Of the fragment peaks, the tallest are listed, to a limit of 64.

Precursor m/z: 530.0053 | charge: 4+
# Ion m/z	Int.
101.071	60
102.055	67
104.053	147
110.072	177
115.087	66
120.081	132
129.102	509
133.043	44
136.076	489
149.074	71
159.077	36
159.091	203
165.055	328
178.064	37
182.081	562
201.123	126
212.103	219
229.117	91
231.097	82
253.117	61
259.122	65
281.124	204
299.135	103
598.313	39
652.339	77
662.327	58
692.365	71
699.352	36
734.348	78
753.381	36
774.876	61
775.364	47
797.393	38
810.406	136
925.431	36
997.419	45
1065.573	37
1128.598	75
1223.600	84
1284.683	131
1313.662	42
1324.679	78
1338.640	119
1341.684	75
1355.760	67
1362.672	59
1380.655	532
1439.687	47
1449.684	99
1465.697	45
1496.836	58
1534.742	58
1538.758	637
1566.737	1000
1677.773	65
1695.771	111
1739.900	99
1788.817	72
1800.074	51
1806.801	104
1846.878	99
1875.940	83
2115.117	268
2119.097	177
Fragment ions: 182.081 = y1, 253.117 = y2, 229.117 = b2, 1065.573 = b10, 662.327 = b12++, 1380.655 = b13, 1566.737 = b14, 1362.672 = b13-H2O, 774.876 = b14-H2O++, 775.364 = b14-NH3++, 1846.878 = b17-H2O, 201.123 = a2, 1538.758 = a14, 281.124 = internal PNS-H2O, 299.135 = internal PNS, 102.055 = immonium E, 110.072 = immonium H, 136.076 = immonium Y, 159.091 = immonium W
Proposed peptide: VEDTKKGVHAEEGWPNSAY (90%)
Chemical formula: C93H137N25O32
Intensity explained: 51%
Cleavages seen: 7 of 18
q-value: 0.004
Protein: Carbonyl reductase [NADPH] 1 (Cbr1, P48758)
Neutral mass: 2115.992 Da

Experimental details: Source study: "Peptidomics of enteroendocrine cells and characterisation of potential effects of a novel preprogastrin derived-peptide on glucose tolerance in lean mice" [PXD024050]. The sample material stems from Mus musculus. A protease was not used on the sample before the peptides were measured. MS instrument: Q Exactive.